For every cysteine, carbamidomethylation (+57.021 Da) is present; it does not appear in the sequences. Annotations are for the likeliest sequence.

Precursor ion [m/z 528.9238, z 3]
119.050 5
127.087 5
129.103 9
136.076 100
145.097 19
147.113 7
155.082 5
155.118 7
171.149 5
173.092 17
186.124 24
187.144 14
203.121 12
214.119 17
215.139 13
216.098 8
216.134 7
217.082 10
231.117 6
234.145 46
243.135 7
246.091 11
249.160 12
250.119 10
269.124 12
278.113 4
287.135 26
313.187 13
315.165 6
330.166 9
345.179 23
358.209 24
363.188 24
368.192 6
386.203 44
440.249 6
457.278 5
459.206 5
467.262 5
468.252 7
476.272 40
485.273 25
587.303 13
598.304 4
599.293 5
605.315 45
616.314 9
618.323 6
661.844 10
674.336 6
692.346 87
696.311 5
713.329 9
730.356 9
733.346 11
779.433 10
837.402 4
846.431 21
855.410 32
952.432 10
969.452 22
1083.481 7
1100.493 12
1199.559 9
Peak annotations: 147.113 y1 +K | 234.145 y2 +S | 363.188 y3 +E | 476.272 y4 +I | 605.315 y5 +E | 692.346 y6 +S | 855.410 y7 +Y | 969.452 y8 +N | 1100.493 y9 +M | 1199.559 y10 +V | 173.092 b2 +AT | 287.135 b3 +N | 386.203 b4 +V | 485.273 b5 +V | 616.314 b6 +M | 730.356 b7 +N | 129.103 y1-H2O | 216.134 y2-H2O | 345.179 y3-H2O | 587.303 y5-H2O | 674.336 y6-H2O | 837.402 y7-H2O | 952.432 y8-NH3 | 155.082 b2-H2O | 269.124 b3-H2O | 368.192 b4-H2O | 467.262 b5-H2O | 598.304 b6-H2O | 713.329 b7-NH3 | 145.097 a2 | 358.209 a4 | 457.278 a5 | 186.124 int. NV-CO | 203.121 int. VM-CO | 214.119 int. NV | 215.139 int. EI-CO | 216.098 int. TN | 217.082 int. SE | 231.117 int. VM | 243.135 int. EI | 246.091 int. MN | 250.119 int. NY-CO | 278.113 int. NY | 313.187 int. NVV | 315.165 int. TNV | 330.166 int. SEI | 459.206 int. SEIE | 136.076 imm. Y
Peptide call: ATNVVMNYSEIESK (99%)
Chemical formula: C67H109N17O25S
Calculated mass: 1583.7501 Da
Share of listed intensity explained: 86%
Bond coverage: 12 of 13
From protein: Clathrin interactor 1 (CLINT1, Q14677)
Protein positions: 14-27
Organism: Homo sapiens
Neutral mass: 1583.750 Da
Residues the ladder does not order: A1-T2

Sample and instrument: Sample source (organism): Homo sapiens. Digestion was done with trypsin. MS2 fragmentation method: HCD.